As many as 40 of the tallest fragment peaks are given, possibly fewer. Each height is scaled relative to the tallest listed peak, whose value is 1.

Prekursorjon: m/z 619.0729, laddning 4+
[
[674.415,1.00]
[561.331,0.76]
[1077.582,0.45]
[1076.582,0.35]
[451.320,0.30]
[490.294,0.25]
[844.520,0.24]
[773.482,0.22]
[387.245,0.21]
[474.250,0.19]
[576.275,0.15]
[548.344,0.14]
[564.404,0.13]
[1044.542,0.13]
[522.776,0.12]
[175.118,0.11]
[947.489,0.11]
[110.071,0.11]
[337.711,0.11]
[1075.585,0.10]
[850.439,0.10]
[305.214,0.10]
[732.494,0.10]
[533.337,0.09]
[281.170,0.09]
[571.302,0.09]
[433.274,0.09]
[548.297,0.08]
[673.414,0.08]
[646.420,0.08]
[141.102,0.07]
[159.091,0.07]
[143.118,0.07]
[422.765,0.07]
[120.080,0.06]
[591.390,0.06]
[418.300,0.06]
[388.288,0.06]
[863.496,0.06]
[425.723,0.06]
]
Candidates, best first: unidentified
Measured neutral mass: 2472.262 Da

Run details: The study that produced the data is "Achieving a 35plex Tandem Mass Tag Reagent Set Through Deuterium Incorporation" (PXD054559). The sample was obtained from Homo sapiens. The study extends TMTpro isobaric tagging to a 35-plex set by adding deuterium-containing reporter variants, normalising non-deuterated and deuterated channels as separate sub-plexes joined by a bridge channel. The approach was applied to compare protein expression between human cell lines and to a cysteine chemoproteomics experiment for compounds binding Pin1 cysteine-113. Recorded for this sample: material: cells. Digestion was done with trypsin. Fragmentation technique: HCD.